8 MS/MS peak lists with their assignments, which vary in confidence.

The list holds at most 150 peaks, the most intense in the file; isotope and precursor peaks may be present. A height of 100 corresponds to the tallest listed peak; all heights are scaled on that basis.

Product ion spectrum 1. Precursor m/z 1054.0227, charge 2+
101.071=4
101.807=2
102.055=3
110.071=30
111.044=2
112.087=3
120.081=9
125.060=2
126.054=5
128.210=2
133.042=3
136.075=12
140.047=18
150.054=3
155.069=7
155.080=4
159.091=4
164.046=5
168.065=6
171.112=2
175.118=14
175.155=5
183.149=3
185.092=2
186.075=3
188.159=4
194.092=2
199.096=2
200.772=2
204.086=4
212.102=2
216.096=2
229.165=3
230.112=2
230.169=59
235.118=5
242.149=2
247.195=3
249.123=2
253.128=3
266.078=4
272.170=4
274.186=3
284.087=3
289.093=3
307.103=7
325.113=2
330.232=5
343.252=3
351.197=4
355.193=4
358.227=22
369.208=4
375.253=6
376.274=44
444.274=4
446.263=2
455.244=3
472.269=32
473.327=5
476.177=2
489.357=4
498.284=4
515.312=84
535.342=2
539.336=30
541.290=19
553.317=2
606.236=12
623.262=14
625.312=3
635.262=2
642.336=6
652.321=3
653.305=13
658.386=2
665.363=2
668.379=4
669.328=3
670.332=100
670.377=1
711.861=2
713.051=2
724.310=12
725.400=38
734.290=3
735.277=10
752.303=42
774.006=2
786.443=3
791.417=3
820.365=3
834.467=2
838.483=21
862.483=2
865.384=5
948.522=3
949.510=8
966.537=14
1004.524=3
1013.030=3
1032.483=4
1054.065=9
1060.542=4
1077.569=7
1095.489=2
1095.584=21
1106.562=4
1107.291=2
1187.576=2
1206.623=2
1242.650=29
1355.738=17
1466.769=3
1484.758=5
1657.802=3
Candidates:
1) (+229.16)-QNC(+47.98)ELFEQLGEYK(+229.16), very likely
Elemental formula: C86[13C]8H145N19[15N]2O31S | Neutral mass: 2106.031 Da
Explained peaks: 101.071 [Imm-Q]; 102.055 [Imm-E]; 120.081 [Imm-F]; 136.075 [Imm-Y]; 171.112 [int LG]; 230.169 [intact tag]; 242.149 [int QL]; 330.232 [a1]; 358.227 [b1]; 376.274 [y1]; 444.274 [a2]; 455.244 [b2-NH3]; 472.269 [b2]; 539.336 [y2]; 606.236 [b3-NH3]; 623.262 [b3]; 668.379 [y3]; 724.310 [a4]; 725.400 [y4]; 734.290 [b4-H2O]; 735.277 [b4-NH3]; 752.303 [b4]; 838.483 [y5]; 865.384 [b5]; 948.522 [y6-H2O]; 949.510 [y6-NH3]; 966.537 [y6]; 1077.569 [y7-H2O]; 1095.584 [y7]; 1242.650 [y8]; 1355.738 [y9]; 1466.769 [y10-H2O]

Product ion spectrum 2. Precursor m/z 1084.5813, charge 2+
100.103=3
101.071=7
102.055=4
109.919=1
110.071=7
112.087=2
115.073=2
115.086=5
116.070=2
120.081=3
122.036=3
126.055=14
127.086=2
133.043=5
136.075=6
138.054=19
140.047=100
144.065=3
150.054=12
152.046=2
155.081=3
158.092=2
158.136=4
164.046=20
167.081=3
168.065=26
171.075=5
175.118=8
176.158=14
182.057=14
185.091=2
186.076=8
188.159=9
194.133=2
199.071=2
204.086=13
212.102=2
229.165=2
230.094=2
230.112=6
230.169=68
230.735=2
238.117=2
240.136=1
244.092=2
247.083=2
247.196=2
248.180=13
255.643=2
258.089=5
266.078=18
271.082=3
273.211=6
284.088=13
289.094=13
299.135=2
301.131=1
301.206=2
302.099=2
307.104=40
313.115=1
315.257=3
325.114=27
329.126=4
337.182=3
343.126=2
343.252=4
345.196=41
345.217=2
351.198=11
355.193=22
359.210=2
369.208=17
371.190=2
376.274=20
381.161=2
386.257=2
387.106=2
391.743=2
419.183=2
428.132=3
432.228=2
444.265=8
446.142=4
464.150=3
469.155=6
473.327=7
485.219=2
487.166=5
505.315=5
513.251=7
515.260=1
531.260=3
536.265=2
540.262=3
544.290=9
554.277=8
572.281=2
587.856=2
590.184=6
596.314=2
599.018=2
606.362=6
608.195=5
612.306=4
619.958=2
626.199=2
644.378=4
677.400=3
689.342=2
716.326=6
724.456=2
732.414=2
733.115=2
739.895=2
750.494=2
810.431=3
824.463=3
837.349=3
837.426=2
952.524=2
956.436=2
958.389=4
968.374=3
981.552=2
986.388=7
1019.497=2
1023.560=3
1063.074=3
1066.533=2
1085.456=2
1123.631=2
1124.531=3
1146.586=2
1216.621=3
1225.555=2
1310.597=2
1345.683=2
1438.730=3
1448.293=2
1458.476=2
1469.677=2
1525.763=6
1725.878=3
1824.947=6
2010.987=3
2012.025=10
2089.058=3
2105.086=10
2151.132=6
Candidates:
1) (+229.16)-N(+0.98)VTVSGSGNVAQFATEK(+229.16), very likely
Elemental formula: C88[13C]8H156N22[15N]2O32 | Neutral mass: 2167.148 Da
Explained peaks: 101.071 [Imm-Q]; 102.055 [Imm-E]; 120.081 [Imm-F]; 230.169 [intact tag]; 345.196 [b1]; 376.274 [y1]; 444.265 [b2]; 505.315 [y2]; 606.362 [y3]; 644.378 [b4]; 677.400 [y4]; 824.463 [y5]; 952.524 [y6]; 1023.560 [y7]; 1216.621 [b11]

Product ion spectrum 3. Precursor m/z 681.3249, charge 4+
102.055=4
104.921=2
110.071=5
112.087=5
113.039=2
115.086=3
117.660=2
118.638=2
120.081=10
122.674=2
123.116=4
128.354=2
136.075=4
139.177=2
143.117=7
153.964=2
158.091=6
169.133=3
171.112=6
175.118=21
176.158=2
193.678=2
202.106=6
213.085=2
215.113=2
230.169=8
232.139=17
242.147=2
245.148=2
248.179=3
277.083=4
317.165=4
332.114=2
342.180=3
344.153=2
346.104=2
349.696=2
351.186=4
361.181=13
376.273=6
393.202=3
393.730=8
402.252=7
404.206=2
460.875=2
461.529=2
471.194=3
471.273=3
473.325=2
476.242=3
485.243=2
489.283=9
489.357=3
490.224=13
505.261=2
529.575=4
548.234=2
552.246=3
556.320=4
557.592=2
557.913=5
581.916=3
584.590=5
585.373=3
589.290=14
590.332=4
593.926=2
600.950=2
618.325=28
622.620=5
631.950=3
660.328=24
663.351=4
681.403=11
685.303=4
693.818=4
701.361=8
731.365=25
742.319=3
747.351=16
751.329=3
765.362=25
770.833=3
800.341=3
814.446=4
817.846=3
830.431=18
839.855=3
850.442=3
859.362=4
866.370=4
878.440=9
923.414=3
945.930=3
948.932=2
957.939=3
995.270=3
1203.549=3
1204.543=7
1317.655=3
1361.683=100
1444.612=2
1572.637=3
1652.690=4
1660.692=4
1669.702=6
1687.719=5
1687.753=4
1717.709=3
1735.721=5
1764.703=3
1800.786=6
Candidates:
1) (+229.16)-TASEM(+15.99)ILADDNFSTIVAAVEEGR + a calcium ion in place of two protons (+37.947 Da) (site open), very likely
Neutral mass: 2721.270 Da
Explained peaks: 102.055 [Imm-E]; 112.087 [Imm-R-NH3]; 120.081 [Imm-F]; 143.117 [int VA-CO]; 158.091 [y1-NH3]; 171.112 [int VA]; 175.118 [y1]; 215.113 [y2-NH3]; 230.169 [intact tag]; 232.139 [y2]; 242.147 [int VAA]; 277.083 [int EM(+15.99)]; 344.153 [y3-NH3]; 361.181 [y3]; 402.252 [b2]; 471.273 [b3-H2O]; 489.283 [b3]; 490.224 [y4]; 589.290 [y5]; 590.332 [a4]; 618.325 [b4]; 660.328 [y6]; 701.361 [b5-CH4SO]; 731.365 [y7]; 747.351 [b5-H2O]; 765.362 [b5]; 814.446 [b6-CH4SO]; 830.431 [y8]; 866.370 [y16(2+)]; 878.440 [b6]; 1444.612 [b11]; 1660.692 [y15]

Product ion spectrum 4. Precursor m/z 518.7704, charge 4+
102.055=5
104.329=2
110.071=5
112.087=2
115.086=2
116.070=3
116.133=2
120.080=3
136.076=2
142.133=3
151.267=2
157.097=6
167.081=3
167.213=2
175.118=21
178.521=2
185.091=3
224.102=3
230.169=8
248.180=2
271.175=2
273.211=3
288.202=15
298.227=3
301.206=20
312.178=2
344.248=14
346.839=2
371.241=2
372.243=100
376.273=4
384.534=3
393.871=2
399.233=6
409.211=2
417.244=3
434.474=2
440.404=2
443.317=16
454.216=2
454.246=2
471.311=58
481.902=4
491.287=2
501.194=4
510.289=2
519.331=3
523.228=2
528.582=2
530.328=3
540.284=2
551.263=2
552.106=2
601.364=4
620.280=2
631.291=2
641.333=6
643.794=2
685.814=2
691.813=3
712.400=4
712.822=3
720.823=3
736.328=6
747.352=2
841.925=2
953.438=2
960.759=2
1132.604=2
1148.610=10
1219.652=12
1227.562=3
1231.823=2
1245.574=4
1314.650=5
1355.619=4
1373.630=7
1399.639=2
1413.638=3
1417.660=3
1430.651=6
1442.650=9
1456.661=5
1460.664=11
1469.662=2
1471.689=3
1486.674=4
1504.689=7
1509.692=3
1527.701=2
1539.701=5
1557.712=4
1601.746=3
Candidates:
1) (+229.16)-AAVPSGASTGIYEALELR with a potassium ion in place of a proton (+37.956 Da) (unlocalised), very likely
Neutral mass: 2071.052 Da
Explained peaks: 102.055 [Imm-E]; 112.087 [Imm-R-NH3]; 136.076 [Imm-Y]; 157.097 [int PS-CO]; 167.081 [int PS-H2O]; 175.118 [y1]; 185.091 [int PS]; 230.169 [intact tag]; 271.175 [y2-NH3]; 273.211 [a1]; 288.202 [y2]; 301.206 [b1]; 344.248 [a2]; 372.243 [b2]; 399.233 [y3-H2O]; 417.244 [y3]; 443.317 [a3]; 471.311 [b3]; 530.328 [y4]; 551.263 [y9(2+)]; 601.364 [y5]; 1417.660 [y13]; 1471.689 [b13]; 1486.674 [y14-H2O]; 1504.689 [y14]; 1601.746 [y15]

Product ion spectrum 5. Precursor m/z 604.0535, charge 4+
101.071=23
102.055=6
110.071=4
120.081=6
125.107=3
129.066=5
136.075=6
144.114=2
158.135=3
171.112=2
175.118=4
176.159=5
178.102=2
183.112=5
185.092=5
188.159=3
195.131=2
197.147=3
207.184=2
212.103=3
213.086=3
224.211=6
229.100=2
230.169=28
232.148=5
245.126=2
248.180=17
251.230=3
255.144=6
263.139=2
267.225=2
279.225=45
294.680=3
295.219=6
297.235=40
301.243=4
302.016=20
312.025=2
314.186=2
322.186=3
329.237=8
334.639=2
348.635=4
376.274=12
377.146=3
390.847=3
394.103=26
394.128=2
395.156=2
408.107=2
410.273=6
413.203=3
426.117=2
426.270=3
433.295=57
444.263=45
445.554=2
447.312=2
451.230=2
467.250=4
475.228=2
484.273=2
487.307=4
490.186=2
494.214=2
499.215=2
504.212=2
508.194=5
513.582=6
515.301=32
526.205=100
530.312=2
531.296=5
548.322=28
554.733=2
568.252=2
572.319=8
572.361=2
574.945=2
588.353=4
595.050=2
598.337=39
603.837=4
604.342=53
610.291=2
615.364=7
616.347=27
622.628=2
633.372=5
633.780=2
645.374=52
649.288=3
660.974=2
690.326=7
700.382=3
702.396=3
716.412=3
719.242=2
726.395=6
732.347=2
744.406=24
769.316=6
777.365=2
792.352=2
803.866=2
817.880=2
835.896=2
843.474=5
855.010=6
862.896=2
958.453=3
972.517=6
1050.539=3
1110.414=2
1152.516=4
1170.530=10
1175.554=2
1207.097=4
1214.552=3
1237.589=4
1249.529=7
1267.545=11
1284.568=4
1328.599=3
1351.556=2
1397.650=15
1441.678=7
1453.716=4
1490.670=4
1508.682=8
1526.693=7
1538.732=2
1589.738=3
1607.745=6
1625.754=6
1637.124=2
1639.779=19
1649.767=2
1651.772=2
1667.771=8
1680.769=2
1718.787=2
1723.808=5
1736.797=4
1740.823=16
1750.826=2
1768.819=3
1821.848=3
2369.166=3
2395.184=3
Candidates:
1) (+229.16)-VDATQVEINPFGETPDGK(+229.16) + a calcium ion in place of two protons (+37.947 Da) (site open), very likely
Neutral mass: 2412.185 Da
Explained peaks: 101.071 [Imm-Q]; 102.055 [Imm-E]; 120.081 [Imm-F]; 230.169 [intact tag]; 301.243 [a1]; 314.186 [y4-H2O(2+)]; 329.237 [b1]; 376.274 [y1]; 433.295 [y2]; 444.263 [b2]; 487.307 [a3]; 515.301 [b3]; 530.312 [y3-H2O]; 531.296 [y3-NH3]; 548.322 [y3]; 588.353 [a4]; 598.337 [b4-H2O]; 616.347 [b4]; 645.374 [y4]; 716.412 [a5]; 726.395 [b5-H2O]; 744.406 [b5]; 843.474 [b6]; 972.517 [b7]; 1207.097 [parent(2+)]; 1214.552 [y9]; 1328.599 [y10]; 1441.678 [y11]; 1639.779 [a13]; 1649.767 [b13-H2O]; 1651.772 [y13-H2O]; 1667.771 [b13]; 1740.823 [a14]; 1768.819 [b14]

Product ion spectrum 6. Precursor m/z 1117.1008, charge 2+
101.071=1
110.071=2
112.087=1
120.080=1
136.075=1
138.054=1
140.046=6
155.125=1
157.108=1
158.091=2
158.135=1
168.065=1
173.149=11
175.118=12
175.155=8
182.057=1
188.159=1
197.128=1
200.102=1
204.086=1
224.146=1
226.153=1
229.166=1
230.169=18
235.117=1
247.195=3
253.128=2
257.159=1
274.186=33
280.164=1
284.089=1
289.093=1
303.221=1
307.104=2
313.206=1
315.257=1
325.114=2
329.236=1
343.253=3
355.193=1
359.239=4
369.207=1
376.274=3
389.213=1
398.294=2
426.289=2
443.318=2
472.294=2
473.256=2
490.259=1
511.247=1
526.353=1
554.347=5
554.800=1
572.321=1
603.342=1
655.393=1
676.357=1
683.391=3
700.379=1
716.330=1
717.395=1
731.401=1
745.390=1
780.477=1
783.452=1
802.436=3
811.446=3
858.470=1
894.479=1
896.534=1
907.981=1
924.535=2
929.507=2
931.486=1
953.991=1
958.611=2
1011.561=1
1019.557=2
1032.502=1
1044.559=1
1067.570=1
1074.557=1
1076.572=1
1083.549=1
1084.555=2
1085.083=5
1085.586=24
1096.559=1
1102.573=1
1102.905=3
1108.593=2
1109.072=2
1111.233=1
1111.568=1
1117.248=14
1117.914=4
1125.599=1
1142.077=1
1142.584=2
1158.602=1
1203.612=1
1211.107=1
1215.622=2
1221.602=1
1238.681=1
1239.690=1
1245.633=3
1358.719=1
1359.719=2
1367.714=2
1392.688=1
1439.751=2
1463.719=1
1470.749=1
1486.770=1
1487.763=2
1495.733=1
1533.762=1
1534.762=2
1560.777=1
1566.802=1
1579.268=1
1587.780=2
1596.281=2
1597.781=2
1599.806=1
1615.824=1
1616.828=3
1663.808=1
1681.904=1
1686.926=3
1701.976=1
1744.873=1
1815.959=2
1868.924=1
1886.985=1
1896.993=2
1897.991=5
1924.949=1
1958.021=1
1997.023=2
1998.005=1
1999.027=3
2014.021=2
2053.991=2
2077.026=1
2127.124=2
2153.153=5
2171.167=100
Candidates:
1) (+229.16)-M(+15.99)IQEQISNLEAQITDVR, likely
Neutral mass: 2232.187 Da
Explained peaks: 101.071 [Imm-Q]; 112.087 [Imm-R-NH3]; 157.108 [y1-H2O]; 158.091 [y1-NH3]; 175.118 [y1]; 230.169 [intact tag]; 257.159 [y2-NH3]; 274.186 [y2]; 389.213 [y3]; 426.289 [b2-CH4SO]; 490.259 [y4]; 554.347 [b3-CH4SO]; 603.342 [y5]; 683.391 [b4-CH4SO]; 731.401 [y6]; 802.436 [y7]; 811.446 [b5-CH4SO]; 924.535 [b6-CH4SO]; 931.486 [y8]; 1011.561 [b7-CH4SO]; 1044.559 [y9]; 1085.083 [parent-CH4SO(2+)]; 1125.599 [b8-CH4SO]; 1158.602 [y10]; 1238.681 [b9-CH4SO]; 1245.633 [y11]; 1358.719 [y12]; 1486.770 [y13]; 1615.824 [y14]

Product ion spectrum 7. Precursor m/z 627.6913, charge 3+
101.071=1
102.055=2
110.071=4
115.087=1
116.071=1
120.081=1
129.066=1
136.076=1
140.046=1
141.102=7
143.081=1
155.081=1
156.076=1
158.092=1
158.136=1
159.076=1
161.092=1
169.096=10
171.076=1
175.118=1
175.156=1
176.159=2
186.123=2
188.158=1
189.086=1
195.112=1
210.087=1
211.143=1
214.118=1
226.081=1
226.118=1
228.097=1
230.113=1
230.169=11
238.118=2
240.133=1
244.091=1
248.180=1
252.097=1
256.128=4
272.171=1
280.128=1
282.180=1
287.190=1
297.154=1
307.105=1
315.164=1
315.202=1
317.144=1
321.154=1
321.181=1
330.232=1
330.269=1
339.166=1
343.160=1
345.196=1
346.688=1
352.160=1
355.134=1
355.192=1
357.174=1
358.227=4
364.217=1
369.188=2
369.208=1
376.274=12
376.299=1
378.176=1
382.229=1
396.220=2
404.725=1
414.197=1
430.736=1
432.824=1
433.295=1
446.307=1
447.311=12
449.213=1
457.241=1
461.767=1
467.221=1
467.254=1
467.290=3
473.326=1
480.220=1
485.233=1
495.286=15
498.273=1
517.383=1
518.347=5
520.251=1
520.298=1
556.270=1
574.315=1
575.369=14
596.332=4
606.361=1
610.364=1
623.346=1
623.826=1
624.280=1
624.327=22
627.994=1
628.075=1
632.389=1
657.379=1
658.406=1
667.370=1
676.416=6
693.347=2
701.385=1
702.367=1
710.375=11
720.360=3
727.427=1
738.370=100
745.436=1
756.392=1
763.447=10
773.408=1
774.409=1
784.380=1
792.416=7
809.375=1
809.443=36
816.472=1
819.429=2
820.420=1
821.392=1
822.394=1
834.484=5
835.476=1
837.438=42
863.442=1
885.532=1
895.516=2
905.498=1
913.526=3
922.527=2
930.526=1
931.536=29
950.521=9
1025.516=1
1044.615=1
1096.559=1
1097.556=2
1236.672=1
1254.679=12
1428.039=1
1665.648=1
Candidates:
1) (+229.16)-GAHQ(+0.98)NVIPASTGAAK(+229.16), very likely
Elemental formula: C76[13C]8H139N21[15N]2O25 | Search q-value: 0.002 | Neutral mass: 1880.052 Da
Explained peaks: 101.071 [int GA-CO]; 110.071 [Imm-H]; 115.087 [int AA-CO]; 129.066 [int GA]; 141.102 [int PA-CO]; 143.081 [int AA]; 159.076 [int AS]; 161.092 [int ST-CO]; 169.096 [int PA]; 171.076 [int ST-H2O]; 186.123 [int NV-CO]; 189.086 [int ST]; 211.143 [int IP]; 214.118 [int NV]; 230.113 [int TGA]; 230.169 [intact tag]; 238.118 [int PAS-H2O]; 244.091 [int Q(+0.98)N]; 256.128 [int PAS]; 282.180 [int IPA]; 287.190 [b1]; 317.144 [int ASTG]; 330.232 [a2]; 343.160 [int Q(+0.98)NV]; 357.174 [int PAST]; 358.227 [b2]; 376.274 [y1]; 382.229 [y6(2+)]; 414.197 [int PASTG]; 447.311 [y2]; 467.254 [b7-NH3(2+)]; 467.290 [a3]; 480.220 [int HQ(+0.98)NV]; 485.233 [int PASTGA]; 495.286 [b3]; 518.347 [y3]; 575.369 [y4]; 596.332 [a4]; 624.327 [b4]; 658.406 [y5-H2O]; 676.416 [y5]; 710.375 [a5]; 720.360 [b5-H2O]; 738.370 [b5]; 745.436 [y6-H2O]; 763.447 [y6]; 809.443 [a6]; 816.472 [y7-H2O]; 819.429 [b6-H2O]; 834.484 [y7]; 837.438 [b6]; 913.526 [y8-H2O]; 922.527 [a7]; 931.536 [y8]; 950.521 [b7]; 1044.615 [y9]

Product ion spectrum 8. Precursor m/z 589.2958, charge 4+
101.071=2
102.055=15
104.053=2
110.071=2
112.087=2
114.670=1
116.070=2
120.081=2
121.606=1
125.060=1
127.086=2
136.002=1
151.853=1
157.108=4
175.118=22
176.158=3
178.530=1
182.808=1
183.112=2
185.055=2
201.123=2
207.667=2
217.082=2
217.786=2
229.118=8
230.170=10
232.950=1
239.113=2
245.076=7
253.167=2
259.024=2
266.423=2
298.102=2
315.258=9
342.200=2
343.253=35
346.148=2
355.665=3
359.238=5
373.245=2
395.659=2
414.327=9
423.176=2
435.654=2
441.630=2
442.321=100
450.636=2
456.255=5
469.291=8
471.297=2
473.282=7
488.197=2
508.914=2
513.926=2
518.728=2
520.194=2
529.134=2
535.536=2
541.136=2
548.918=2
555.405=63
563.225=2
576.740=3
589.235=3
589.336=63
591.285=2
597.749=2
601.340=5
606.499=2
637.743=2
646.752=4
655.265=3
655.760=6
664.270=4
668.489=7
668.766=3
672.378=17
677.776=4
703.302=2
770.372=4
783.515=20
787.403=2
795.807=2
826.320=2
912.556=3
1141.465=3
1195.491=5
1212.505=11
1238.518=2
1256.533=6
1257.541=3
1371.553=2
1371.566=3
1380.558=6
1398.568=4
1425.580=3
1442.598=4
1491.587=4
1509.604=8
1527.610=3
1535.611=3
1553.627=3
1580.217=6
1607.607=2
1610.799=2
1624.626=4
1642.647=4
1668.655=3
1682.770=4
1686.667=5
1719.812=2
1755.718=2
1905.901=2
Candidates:
1) (+229.16)-LVILDEADAMTQDAQNALR with a potassium ion in place of a proton (+37.956 Da) (unlocalised), very likely
Neutral mass: 2353.154 Da
Explained peaks: 101.071 [Imm-Q]; 102.055 [Imm-E]; 104.053 [Imm-M]; 112.087 [Imm-R-NH3]; 157.108 [y1-H2O]; 175.118 [y1]; 201.123 [int LD-CO]; 217.082 [int DE-CO]; 229.118 [int LD]; 230.170 [intact tag]; 245.076 [int DE]; 315.258 [a1]; 342.200 [int ILD]; 343.253 [b1]; 359.238 [y3]; 414.327 [a2]; 442.321 [b2]; 456.255 [y4-NH3]; 473.282 [y4]; 518.728 [y9-H2O(2+)]; 555.405 [b3]; 601.340 [y5]; 668.489 [b4]; 672.378 [y6]; 677.776 [y12-NH3(2+)]; 783.515 [b5]; 912.556 [b6]; 1256.533 [y11]; 1257.541 [y11 isotope]; 1371.566 [y12]; 1425.580 [y13-NH3]; 1442.598 [y13]; 1553.627 [y14-H2O]; 1668.655 [y15-H2O]; 1682.770 [b13]; 1686.667 [y15]

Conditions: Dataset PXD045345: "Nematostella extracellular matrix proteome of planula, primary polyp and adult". Sample source (organism): Nematostella vectensis. For digestion, trypsin was used. Instrument = Q Exactive.